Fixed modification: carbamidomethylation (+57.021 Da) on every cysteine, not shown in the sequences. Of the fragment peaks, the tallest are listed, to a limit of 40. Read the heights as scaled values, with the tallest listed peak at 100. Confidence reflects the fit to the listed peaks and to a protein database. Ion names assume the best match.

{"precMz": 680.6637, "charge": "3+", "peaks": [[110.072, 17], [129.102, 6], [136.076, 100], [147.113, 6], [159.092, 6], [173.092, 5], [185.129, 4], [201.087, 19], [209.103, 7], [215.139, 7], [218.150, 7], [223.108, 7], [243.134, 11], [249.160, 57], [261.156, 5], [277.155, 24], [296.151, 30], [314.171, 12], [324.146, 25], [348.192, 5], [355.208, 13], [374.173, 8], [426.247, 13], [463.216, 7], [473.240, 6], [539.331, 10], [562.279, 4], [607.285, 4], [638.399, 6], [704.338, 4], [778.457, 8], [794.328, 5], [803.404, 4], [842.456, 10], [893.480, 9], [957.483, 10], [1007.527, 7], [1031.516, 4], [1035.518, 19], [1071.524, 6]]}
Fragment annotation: {"H immonium": 110.07, "y1-H2O": 129.10, "Y immonium": 136.08, "y1": 147.11, "int(AE-CO)": 173.09, "int(LA)": 185.13, "int(AE)": 201.09, "int(AH)": 209.10, "int(EL-CO)": 215.14, "y2": 218.15, "int(EL)": 243.13, "a2": 249.16, "b2": 277.16, "int(LAE)": 314.17, "b3": 348.19, "y3": 355.21, "y4": 426.25, "y5": 539.33, "y6": 638.40, "y8-CH4SO": 778.46, "y8": 842.46, "y9-CH4SO": 893.48, "y9": 957.48, "y10-CH4SO": 1007.53, "y10": 1071.52}
Peptide matches:
1. YLAELESYNN[Deamidated]GM[Oxidation]VLAHAK: 98%
Modifications: deamidation on N10 and oxidation on M12; Formula: C90H138N22O30S; Error: +1.1 ppm; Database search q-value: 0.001; Stretches of unproven order: Y1-L2, E4-Y8, G11-M12

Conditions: Organisms in this study: Spodoptera frugiperda and Trichoplusia ni. Sample conditions: strain: Sf21; material: cells; extract: tryptic peptides, high pH reversed-phase prefractionated; method: MaxQuant Andromeda peak list, HCD FTMS. enzyme=trypsin. Fragment peaks have been charge-reduced to 1+ wherever their charge could be determined.